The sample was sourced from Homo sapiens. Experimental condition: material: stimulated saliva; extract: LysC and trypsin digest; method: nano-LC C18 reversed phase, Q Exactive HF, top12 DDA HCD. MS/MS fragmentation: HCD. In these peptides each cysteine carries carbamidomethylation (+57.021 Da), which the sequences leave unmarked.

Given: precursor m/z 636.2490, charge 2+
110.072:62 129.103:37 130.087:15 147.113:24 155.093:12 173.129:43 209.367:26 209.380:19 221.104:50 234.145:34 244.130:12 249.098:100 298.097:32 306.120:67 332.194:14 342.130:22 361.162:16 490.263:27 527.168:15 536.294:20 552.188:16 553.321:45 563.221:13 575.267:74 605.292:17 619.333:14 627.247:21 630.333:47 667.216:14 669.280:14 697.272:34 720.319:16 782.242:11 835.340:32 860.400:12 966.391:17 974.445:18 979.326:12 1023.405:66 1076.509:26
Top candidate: [Gln->pyro-Glu]-QHGMDDDGTGQK
Probability: 0.90
Modifications: cyclisation to pyroglutamate on the N-terminus
Calculated mass: 1270.4884 Da
Precursor error: -3.9 ppm
Source protein: Gelsolin (GSN, P06396)
Observed mass: 1270.483 Da
Residues whose order the peaks leave open: Q1-H2, G8-T9, G10-Q11
Ion assignments: 110.072 [immonium H], 129.103 [y1-18], 130.087 [y1-17], 147.113 [y1], 221.104 [a2], 249.098 [b2], 306.120 [b3], 332.194 [y3], 490.263 [y5], 552.188 [b5], 605.292 [y6], 627.247 [precursor-18^2], 667.216 [b6], 720.319 [y7], 782.242 [b7], 835.340 [y8], 966.391 [y9], 979.326 [b10-18], 1023.405 [y10]